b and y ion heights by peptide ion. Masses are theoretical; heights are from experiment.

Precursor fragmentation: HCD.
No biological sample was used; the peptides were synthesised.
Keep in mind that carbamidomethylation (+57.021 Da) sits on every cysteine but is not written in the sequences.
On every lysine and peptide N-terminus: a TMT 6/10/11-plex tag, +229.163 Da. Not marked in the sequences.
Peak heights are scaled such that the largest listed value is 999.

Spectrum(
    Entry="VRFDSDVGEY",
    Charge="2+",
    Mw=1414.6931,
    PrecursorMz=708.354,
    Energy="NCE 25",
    peaks=[(182.081, 210, "y1"), (311.124, 20, "y2"), (329.239, 20, "b1"), (368.145, 40, "y3"), (417.737, 20, "b5++"), (467.214, 20, "y4"), (475.251, 999, "b6++"), (485.340, 10, "b2"), (524.785, 150, "b7++"), (553.296, 170, "b8++"), (617.817, 899, "b9++"), (669.273, 20, "y6"), (747.435, 70, "b4"), (949.494, 90, "b6"), (1048.562, 40, "b7"), (1105.584, 40, "b8"), (1234.627, 40, "b9")]
)

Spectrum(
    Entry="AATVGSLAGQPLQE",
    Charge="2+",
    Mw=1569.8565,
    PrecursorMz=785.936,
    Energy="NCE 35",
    peaks=[(148.060, 51, "y1"), (276.119, 721, "y2"), (301.207, 185, "b1"), (372.244, 268, "b2"), (389.203, 134, "y3"), (473.292, 474, "b3"), (486.256, 947, "y4"), (572.361, 525, "b4"), (629.382, 381, "b5"), (716.414, 999, "b6"), (829.498, 711, "b7"), (900.535, 577, "b8"), (957.557, 453, "b9"), (1085.615, 731, "b10")]
)

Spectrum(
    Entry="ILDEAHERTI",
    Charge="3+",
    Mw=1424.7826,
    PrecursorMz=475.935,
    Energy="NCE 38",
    peaks=[(132.102, 44, "y1"), (233.150, 78, "y2"), (328.180, 422, "y5++"), (343.254, 433, "b1"), (363.698, 100, "y6++"), (389.251, 155, "y3"), (428.220, 22, "y7++"), (454.756, 33, "b6++"), (456.338, 278, "b2"), (518.293, 522, "y4"), (542.275, 122, "y9++"), (571.365, 999, "b3"), (655.352, 333, "y5"), (700.408, 466, "b4"), (726.389, 100, "y6"), (771.445, 166, "b5"), (855.432, 44, "y7"), (970.459, 22, "y8")]
)

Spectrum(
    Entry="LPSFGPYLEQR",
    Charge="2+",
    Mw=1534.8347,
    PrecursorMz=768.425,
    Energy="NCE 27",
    peaks=[(175.119, 60, "y1"), (303.178, 260, "y2"), (343.254, 999, "b1"), (432.220, 10, "y3"), (440.307, 10, "b2"), (527.339, 20, "b3"), (597.301, 70, "y10++"), (674.407, 40, "b4"), (731.429, 40, "b5"), (805.420, 20, "y6"), (862.442, 30, "y7"), (991.545, 20, "b7"), (1009.510, 10, "y8"), (1096.542, 10, "y9"), (1104.629, 20, "b8"), (1193.595, 340, "y10"), (1233.672, 50, "b9")]
)

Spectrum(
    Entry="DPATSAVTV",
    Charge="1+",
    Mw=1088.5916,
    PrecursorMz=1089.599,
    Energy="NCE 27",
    peaks=[(345.197, 539, "b1"), (442.250, 30, "b2"), (513.287, 180, "b3"), (614.335, 230, "b4"), (701.367, 240, "b5"), (745.409, 240, "y8"), (772.404, 579, "b6"), (871.472, 999, "b7"), (972.520, 350, "b8")]
)

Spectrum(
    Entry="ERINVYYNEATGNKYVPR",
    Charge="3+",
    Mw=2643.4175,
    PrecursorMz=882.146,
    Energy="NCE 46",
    peaks=[(175.119, 799, "y1"), (186.124, 153, "y3++"), (258.161, 153, "b2++"), (272.172, 999, "y2"), (359.213, 388, "b1"), (371.240, 235, "y3"), (371.724, 353, "b4++"), (421.258, 223, "b5++"), (446.284, 47, "y5++"), (502.790, 411, "b6++"), (515.314, 282, "b2"), (531.817, 59, "y7++"), (534.303, 212, "y4"), (628.398, 94, "b3"), (641.343, 376, "b8++"), (705.864, 270, "b9++"), (741.383, 94, "b10++"), (742.441, 212, "b4"), (841.509, 153, "b5"), (1004.573, 141, "b6"), (1062.626, 118, "y7"), (1163.673, 94, "y8"), (1167.636, 82, "b7"), (1234.711, 71, "y9"), (1281.679, 59, "b8"), (1410.721, 59, "b9")]
)

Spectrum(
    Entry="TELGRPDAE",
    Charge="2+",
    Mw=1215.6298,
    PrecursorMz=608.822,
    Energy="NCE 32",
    peaks=[(148.060, 20, "y1"), (219.098, 30, "y2"), (331.218, 30, "b1"), (334.124, 10, "y3"), (393.737, 190, "b5++"), (431.177, 120, "y4"), (442.264, 20, "b6++"), (460.260, 110, "b2"), (499.777, 999, "b7++"), (535.296, 80, "b8++"), (573.345, 80, "b3"), (630.366, 60, "b4"), (644.300, 40, "y6"), (757.384, 110, "y7"), (786.467, 30, "b5"), (886.427, 70, "y8")]
)

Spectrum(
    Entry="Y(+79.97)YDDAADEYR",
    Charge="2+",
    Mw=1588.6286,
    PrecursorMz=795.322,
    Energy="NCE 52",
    peaks=[(175.119, 999, "y1"), (338.182, 769, "y2"), (467.225, 310, "y3"), (473.200, 430, "b1"), (582.252, 30, "y4"), (636.263, 100, "b2"), (653.289, 60, "y5"), (724.326, 110, "y6"), (751.290, 210, "b3"), (839.353, 40, "y7"), (866.317, 440, "b4"), (937.354, 50, "b5"), (1123.418, 20, "b7")]
)

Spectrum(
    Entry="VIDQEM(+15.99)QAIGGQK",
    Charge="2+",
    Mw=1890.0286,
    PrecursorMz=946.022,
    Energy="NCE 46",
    peaks=[(329.239, 999, "b1"), (376.276, 330, "y1"), (442.323, 300, "b2"), (504.334, 80, "y2"), (557.350, 839, "b3"), (561.356, 130, "y3"), (618.377, 300, "y4"), (685.408, 190, "b4"), (731.461, 90, "y5"), (802.498, 60, "y6"), (814.451, 180, "b5"), (930.557, 20, "y7")]
)

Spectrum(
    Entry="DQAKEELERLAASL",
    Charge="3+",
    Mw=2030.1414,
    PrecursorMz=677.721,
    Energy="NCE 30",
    peaks=[(132.102, 196, "y1"), (219.134, 456, "y2"), (290.171, 65, "y3"), (345.197, 847, "b1"), (451.279, 369, "b4++"), (473.256, 152, "b2"), (515.800, 662, "b5++"), (544.293, 98, "b3"), (580.322, 999, "b6++"), (630.393, 348, "y6"), (636.864, 543, "b7++"), (701.385, 869, "b8++"), (744.435, 206, "y11++"), (759.436, 109, "y7"), (779.954, 261, "y12++"), (835.978, 109, "b10++"), (843.983, 739, "y13++"), (871.496, 130, "b11++"), (872.520, 358, "y8"), (907.015, 109, "b12++"), (1001.563, 174, "y9")]
)

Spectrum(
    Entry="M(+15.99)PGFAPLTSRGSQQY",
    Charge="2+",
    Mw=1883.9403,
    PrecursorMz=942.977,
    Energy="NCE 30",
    peaks=[(182.081, 10, "y1"), (310.140, 40, "y2"), (377.206, 999, "b1"), (438.198, 20, "y3"), (474.258, 10, "b2"), (531.280, 30, "b3"), (568.788, 10, "y10++"), (652.355, 40, "b10++"), (678.348, 90, "b4"), (738.353, 30, "y6"), (749.385, 150, "b5"), (754.878, 120, "y14++"), (788.411, 30, "b13++"), (825.385, 60, "y7"), (852.440, 40, "b14++"), (926.433, 60, "y8"), (959.522, 20, "b7"), (1039.517, 20, "y9"), (1060.570, 10, "b8"), (1136.569, 320, "y10"), (1207.607, 110, "y11"), (1354.675, 20, "y12"), (1411.696, 30, "y13"), (1508.749, 350, "y14")]
)

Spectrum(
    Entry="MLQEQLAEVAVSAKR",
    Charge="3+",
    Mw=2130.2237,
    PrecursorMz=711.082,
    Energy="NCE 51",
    peaks=[(175.119, 450, "y1"), (361.211, 999, "b1"), (430.779, 10, "y6++"), (474.295, 919, "b2"), (480.314, 20, "y7++"), (602.353, 899, "b3"), (690.446, 90, "y4"), (731.396, 569, "b4"), (789.514, 60, "y5"), (859.455, 430, "b5"), (959.620, 60, "y7"), (972.539, 80, "b6"), (1043.576, 50, "b7"), (1088.662, 40, "y8"), (1159.700, 60, "y9"), (1172.618, 30, "b8"), (1272.784, 20, "y10")]
)

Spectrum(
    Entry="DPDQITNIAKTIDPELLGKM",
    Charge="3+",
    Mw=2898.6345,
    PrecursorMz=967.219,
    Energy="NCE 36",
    peaks=[(345.197, 579, "b1"), (507.316, 70, "y2"), (508.804, 10, "y7++"), (557.277, 310, "b3"), (564.338, 200, "y3"), (677.422, 110, "y4"), (685.335, 140, "b4"), (777.948, 170, "b10++"), (790.506, 110, "y5"), (798.419, 90, "b5"), (828.472, 190, "b11++"), (852.013, 40, "y11++"), (885.014, 110, "b12++"), (887.531, 70, "y12++"), (899.467, 20, "b6"), (919.548, 40, "y6"), (942.528, 999, "b13++"), (944.073, 20, "y13++"), (1001.095, 20, "y14++"), (1013.510, 60, "b7"), (1016.601, 849, "y7"), (1051.618, 60, "y15++"), (1055.575, 60, "b15++"), (1108.160, 20, "y16++"), (1112.117, 20, "b16++"), (1126.594, 50, "b8"), (1131.628, 90, "y8"), (1172.190, 50, "y17++"), (1197.631, 30, "b9"), (1244.712, 30, "y9"), (1278.230, 80, "y19++"), (1345.760, 40, "y10")]
)

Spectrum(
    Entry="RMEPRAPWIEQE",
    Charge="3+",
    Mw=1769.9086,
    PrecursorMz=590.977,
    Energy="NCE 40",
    peaks=[(148.060, 340, "y1"), (193.639, 60, "b1++"), (276.119, 50, "y2"), (323.681, 280, "b3++"), (386.271, 230, "b1"), (450.258, 350, "b5++"), (485.776, 120, "b6++"), (517.312, 110, "b2"), (534.303, 180, "b7++"), (627.342, 999, "b8++"), (646.354, 480, "b3"), (683.884, 280, "b9++"), (748.406, 470, "b10++"), (1125.569, 70, "y9")]
)